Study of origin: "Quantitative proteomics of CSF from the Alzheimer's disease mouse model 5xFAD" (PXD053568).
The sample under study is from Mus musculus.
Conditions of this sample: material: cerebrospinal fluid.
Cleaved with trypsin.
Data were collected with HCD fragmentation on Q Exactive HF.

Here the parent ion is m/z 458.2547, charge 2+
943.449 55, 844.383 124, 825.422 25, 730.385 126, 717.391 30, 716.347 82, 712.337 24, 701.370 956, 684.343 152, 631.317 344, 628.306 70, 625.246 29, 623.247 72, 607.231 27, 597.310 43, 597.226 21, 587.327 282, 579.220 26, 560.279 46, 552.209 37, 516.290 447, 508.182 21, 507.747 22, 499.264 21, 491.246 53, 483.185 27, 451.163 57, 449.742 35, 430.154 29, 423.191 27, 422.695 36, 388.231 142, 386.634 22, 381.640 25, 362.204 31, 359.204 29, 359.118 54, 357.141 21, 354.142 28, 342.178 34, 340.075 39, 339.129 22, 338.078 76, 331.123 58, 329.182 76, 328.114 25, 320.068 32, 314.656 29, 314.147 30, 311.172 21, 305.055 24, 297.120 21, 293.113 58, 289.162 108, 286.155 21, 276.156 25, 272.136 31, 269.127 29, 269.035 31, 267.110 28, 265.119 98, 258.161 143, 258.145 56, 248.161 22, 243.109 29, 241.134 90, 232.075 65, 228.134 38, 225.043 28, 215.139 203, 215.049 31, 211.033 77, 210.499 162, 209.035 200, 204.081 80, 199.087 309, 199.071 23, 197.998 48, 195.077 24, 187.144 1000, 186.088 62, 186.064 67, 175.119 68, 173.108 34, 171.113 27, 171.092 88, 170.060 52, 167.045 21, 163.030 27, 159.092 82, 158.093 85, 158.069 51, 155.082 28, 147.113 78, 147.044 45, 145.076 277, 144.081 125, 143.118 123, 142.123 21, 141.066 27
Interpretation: TLNAGAVGGR [very high, 99%]
Elemental formula: C37H66N14O13 | Share of listed intensity explained: 46% | Bond coverage: 6 of 9 | From protein: Protein shisa-6 (Shisa6, Q3UH99) | Position in protein: 39-48 | Protein's organism: Mus musculus | Measured neutral mass: 914.495 Da | Order not fixed by the main ion series: T1-L2, G5-A6
Identified fragments: 187.14: a2, 701.37: y8, 516.29: y6, 587.33: y7, 215.14: b2, 684.34: y8-NH3, 388.23: y4, 143.12: internal AV-CO, 289.16: y3, 158.09: y1-NH3, 329.18: b3, 175.12: y1, 186.09: internal NA, 228.13: internal LN, 449.74: parent-NH3 2+, 272.14: y3-NH3, 314.15: internal NAGA, 243.11: internal NAG, 171.11: internal AV, 311.17: b3-H2O, 499.26: y6-NH3
Probable second peptide in the scan: WVASNPSR, charge 2, m/z 458.74; its peaks: 286.16: b2, 359.20: y3, 560.28: y5, 631.32: y6, 730.39: y7